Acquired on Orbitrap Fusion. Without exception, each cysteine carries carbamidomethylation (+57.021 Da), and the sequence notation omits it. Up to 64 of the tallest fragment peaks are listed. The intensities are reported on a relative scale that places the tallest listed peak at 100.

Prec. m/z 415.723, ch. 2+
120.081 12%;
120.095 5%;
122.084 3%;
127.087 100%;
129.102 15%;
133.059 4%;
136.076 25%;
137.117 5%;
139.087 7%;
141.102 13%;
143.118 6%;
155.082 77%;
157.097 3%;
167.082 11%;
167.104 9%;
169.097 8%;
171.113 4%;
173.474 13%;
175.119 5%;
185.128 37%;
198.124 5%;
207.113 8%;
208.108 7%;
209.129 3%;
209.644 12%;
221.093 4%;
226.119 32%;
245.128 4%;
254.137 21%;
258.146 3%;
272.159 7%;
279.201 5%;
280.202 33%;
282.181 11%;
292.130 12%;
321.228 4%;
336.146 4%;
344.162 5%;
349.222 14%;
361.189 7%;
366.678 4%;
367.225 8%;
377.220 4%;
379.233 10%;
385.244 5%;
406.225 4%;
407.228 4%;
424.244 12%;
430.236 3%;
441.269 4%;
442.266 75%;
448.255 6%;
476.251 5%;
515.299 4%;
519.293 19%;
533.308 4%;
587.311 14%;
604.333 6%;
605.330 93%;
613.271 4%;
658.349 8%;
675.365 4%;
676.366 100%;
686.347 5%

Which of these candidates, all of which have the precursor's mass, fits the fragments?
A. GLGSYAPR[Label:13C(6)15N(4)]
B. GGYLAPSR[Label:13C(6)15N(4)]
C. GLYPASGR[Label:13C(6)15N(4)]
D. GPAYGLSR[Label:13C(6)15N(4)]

Choice D, GPAYGLSR[Label:13C(6)15N(4)].

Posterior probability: 99%
Marked peaks:
127.087,a2
136.076,imm. Y
141.102,internal PA-CO
143.118,internal GL-CO
155.082,b2
169.097,internal PA
171.113,internal GL
185.128,y1
198.124,a3
208.108,b3-H2O
221.093,internal YG
226.119,b3
258.146,internal GLS
272.159,y2
292.130,internal AYG
385.244,y3
442.266,y4
605.330,y5
676.366,y6